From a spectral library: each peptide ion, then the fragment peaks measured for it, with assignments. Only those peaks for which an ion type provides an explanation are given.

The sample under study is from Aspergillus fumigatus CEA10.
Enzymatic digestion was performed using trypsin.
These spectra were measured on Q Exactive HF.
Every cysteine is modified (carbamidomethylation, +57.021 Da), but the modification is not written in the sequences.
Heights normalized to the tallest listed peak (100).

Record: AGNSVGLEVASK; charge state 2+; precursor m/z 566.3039
m=129.066 h=18 b2
m=129.103 h=41 y1-H2O
m=130.086 h=21 y1-NH3
m=143.118 h=17 internal GL-CO
m=147.113 h=30 y1
m=171.113 h=18 internal GL
m=202.082 h=17 internal NS
m=234.144 h=41 y2
m=243.108 h=27 b3
m=300.157 h=28 internal GLE
m=305.182 h=45 y3
m=312.131 h=32 b4-H2O
m=330.140 h=14 b4
m=404.252 h=35 y4
m=533.295 h=27 y5
m=703.393 h=100 y7
m=802.467 h=18 y8
P(correct): 0.99

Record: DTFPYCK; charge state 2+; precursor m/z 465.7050
m=120.081 h=100 immonium F
m=129.103 h=14 y1-H2O
m=130.086 h=8 y1-NH3
m=136.075 h=8 immonium Y
m=147.113 h=9 y1
m=189.087 h=22 a2
m=199.072 h=8 b2-H2O
m=217.082 h=8 b2
m=233.128 h=7 internal PY-CO
m=261.124 h=6 internal PY
m=289.132 h=4 y2-H2O
m=290.117 h=4 y2-NH3
m=307.143 h=29 y2
m=421.154 h=7 internal PYC
m=470.207 h=11 y3
m=567.258 h=23 y4
m=714.325 h=4 y5
P(correct): 0.99

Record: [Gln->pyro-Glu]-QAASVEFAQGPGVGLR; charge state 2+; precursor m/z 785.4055
m=120.081 h=67 immonium F
m=131.082 h=17 internal AS-CO
m=141.066 h=35 internal AS-H2O
m=159.077 h=18 internal AS
m=159.113 h=19 internal SV-CO
m=175.119 h=48 y1
m=187.109 h=19 internal SV
m=226.118 h=22 a3
m=229.119 h=28 internal VE
m=254.115 h=29 b3
m=313.150 h=22 a4
m=316.151 h=25 internal SVE
m=323.136 h=100 b4-H2O
m=341.146 h=68 b4
m=345.225 h=46 y3
m=412.219 h=13 a5
m=422.204 h=79 b5-H2O
m=440.215 h=44 b5
m=569.258 h=22 b6
m=598.366 h=55 y6
m=655.391 h=89 y7
m=783.446 h=44 y8
m=854.486 h=60 y9
m=1001.556 h=58 y10
m=1112.588 h=14 y11-H2O
P(correct): 0.99

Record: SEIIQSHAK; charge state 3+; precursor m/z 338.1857
m=129.102 h=100 y1-H2O
m=130.086 h=61 y1-NH3
m=147.113 h=62 y1
m=189.087 h=20 a2
m=201.124 h=8 y2-NH3
m=217.081 h=12 b2
m=218.149 h=14 y2
m=355.209 h=7 y3
m=442.237 h=7 y4
m=552.293 h=6 y5-H2O
m=553.281 h=7 y5-NH3
m=570.301 h=10 y5
m=683.386 h=13 y6
P(correct): 0.99

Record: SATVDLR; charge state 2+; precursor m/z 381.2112
m=131.082 h=66 a2
m=159.077 h=25 b2
m=173.129 h=19 internal TV-CO
m=175.120 h=26 y1
m=183.115 h=11 internal TV-H2O
m=201.122 h=10 internal TV
m=288.203 h=100 y2
m=403.229 h=20 y3
m=603.345 h=27 y5
P(correct): 0.95